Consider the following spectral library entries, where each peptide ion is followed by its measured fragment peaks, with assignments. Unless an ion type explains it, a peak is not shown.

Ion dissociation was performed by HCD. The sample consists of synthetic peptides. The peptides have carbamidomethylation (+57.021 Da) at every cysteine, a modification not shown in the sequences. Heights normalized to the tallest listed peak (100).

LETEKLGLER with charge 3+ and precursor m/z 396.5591
112.087 3 R-NH3 immonium
143.118 4 LG-CO internal
158.093 4 y(1)-NH3+
171.113 7 LG internal
175.119 40 y(1)+
203.103 25 ET-CO internal
213.087 10 ET-H2O internal
215.139 34 a(2)+
231.097 8 ET internal
240.134 28 EK-H2O internal
243.134 11 b(2)+
258.145 3 EK internal
284.196 3 LGL internal
287.134 9 y(2)-NH3+
300.154 3 GLE internal
304.161 9 y(2)+
349.715 3 y(6)-NH3++
353.218 3 EKL-H2O internal
358.226 8 y(6)++
371.229 2 EKL internal
400.217 3 y(3)-NH3+
413.241 2 LGLE internal
413.743 3 y(7)-H2O++
417.246 8 y(3)+
457.242 7 y(4)-NH3+
472.277 4 TEKL internal
474.267 100 y(4)+
569.341 2 y(5)-H2O+
570.324 6 y(5)-NH3+
583.310 4 b(5)-H2O+
587.351 94 y(5)+
698.420 4 y(6)-NH3+
715.446 35 y(6)+
826.473 2 y(7)-H2O+
844.489 11 y(7)+
Estimated probability: 0.99